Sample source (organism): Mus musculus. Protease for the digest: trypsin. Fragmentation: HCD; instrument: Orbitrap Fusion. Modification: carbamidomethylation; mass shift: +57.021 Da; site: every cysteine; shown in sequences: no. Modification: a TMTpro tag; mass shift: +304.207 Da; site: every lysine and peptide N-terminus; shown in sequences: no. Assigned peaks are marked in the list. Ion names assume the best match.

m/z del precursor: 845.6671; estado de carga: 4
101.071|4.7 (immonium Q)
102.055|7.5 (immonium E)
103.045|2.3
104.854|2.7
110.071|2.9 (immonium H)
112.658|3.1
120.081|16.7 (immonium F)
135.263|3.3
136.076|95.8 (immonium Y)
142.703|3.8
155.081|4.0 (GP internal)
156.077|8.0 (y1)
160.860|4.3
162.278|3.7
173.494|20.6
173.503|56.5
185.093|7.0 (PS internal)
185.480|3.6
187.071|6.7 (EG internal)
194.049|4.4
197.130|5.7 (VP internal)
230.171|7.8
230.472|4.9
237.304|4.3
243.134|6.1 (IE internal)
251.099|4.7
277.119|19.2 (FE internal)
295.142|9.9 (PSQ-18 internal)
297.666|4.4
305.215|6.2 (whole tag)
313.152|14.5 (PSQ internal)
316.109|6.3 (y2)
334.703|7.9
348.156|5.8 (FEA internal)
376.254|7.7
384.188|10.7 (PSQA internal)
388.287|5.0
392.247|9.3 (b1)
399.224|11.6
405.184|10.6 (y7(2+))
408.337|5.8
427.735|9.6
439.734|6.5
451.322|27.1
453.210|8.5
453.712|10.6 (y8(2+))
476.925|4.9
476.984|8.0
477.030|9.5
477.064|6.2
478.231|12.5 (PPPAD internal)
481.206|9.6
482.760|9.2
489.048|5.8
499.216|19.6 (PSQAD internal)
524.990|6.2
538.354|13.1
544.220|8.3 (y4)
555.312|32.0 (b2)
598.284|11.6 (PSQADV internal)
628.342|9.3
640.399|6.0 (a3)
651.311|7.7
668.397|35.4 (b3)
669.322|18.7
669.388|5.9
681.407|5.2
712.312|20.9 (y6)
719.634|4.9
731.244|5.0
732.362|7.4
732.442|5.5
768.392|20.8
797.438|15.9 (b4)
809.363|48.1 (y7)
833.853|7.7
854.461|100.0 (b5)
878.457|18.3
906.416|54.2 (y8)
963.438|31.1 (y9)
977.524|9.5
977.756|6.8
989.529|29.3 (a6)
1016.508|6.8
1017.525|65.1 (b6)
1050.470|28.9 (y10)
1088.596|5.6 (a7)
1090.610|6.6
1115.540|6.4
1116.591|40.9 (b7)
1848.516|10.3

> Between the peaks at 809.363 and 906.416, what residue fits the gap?
The difference is 97.053, which corresponds to proline (P), residue mass 97.053.

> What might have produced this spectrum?
1. SYIEGYVPSQADVAVFEAVSGPPPADLCH, almost certain, 99%

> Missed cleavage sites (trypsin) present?
None.

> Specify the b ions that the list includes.
b1, b2, b3, b4, b5, b6 and b7.

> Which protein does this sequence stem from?
Elongation factor 1-beta (Eef1b, O70251), residues 23 to 51.

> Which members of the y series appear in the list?
y1, y2, y4, y6, y7, y8, y9 and y10.